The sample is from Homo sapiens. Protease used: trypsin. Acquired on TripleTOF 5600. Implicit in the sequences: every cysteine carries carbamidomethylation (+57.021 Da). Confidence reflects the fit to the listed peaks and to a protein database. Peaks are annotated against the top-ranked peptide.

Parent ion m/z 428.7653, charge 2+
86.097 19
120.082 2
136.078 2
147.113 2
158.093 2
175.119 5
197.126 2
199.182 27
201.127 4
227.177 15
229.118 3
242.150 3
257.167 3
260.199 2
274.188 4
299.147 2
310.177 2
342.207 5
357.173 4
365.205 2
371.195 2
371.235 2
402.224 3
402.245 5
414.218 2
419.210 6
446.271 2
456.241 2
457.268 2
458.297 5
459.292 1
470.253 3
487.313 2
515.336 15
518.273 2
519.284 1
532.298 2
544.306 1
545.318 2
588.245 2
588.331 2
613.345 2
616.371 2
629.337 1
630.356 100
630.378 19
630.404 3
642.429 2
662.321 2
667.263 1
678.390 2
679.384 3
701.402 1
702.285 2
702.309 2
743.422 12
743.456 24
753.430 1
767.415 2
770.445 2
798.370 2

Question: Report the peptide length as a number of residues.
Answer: The peptide has 7 residues.

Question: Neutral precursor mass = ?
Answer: With 1.00728 as the proton mass, (m/z − 1.00728) × 2 = 855.516 Da.

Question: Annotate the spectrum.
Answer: 630.36 (y5) | 199.18 (a2) | 743.46 (y6) | 86.10 (imm(L/I)) | 515.34 (y4) | 227.18 (b2) | 175.12 (y1) | 402.25 (y3) | 342.21 (b3) | 274.19 (y2) | 229.12 (int LD) | 242.15 (int LQ) | 257.17 (y2-17) | 158.09 (y1-17) | 613.35 (y5-17)

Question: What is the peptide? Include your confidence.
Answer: LLDLQVR - 0.99

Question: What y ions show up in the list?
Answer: y1, y2, y3, y4, y5 and y6.

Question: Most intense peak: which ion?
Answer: The peak at m/z 630.356 is assigned to y5, which represents the last 5 residues (DLQVR), charge 1+.

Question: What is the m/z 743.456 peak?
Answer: The ion at m/z 743.456 is y6, corresponding to the last 6 residues (LDLQVR), charge 1+.

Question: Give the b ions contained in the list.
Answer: b2 and b3.